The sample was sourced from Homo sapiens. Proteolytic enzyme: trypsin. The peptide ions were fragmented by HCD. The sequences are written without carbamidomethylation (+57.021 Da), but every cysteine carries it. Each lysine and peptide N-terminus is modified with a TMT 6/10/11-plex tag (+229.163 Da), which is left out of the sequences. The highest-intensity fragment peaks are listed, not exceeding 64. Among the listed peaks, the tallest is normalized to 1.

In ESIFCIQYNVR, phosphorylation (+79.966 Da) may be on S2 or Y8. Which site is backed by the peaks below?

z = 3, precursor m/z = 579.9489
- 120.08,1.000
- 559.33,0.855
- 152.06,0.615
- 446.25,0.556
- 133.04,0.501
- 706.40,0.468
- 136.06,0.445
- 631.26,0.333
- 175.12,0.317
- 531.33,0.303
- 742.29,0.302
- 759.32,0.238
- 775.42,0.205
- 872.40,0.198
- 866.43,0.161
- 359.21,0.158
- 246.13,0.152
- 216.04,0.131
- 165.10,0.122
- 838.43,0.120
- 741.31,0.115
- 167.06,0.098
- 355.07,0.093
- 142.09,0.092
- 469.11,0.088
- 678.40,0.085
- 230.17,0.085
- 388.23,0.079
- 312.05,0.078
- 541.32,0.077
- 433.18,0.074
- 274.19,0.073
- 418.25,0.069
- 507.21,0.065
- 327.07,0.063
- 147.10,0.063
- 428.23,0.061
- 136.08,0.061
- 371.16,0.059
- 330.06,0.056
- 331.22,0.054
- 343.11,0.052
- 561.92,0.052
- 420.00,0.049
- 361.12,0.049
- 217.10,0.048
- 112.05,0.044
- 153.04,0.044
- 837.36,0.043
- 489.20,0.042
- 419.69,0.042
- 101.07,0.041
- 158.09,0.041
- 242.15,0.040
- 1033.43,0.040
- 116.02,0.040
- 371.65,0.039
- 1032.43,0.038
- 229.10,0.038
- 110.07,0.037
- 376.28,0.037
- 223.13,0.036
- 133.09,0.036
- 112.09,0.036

The site is Y8, and the peptide is written ESIFCIQY[+79.9663]NVR. The fragment evidence, b2 at 446.25, b3 at 559.33 and b4 at 706.40, agrees with Y8 but not with S2.

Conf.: 99%
Peak assignments: 101.07: imm(Q), 112.09: imm(R-17), 120.08: imm(F), 133.04: imm(C(cam)), 136.08: imm(Y), 158.09: y1-17, 175.12: y1, 216.04: imm(Y(ph)), 230.17: cleaved tag, 242.15: int(IQ), 274.19: y2, 331.22: a1, 359.21: b1, 371.65: y5-17^2, 388.23: y3, 418.25: a2, 428.23: b2-18, 446.25: b2, 531.33: a3, 541.32: b3-18, 559.33: b3, 631.26: y4, 678.40: a4, 706.40: b4, 742.29: y5-17, 759.32: y5, 838.43: a5, 866.43: b5, 872.40: y6, 1032.43: y7, 1033.43: y7+i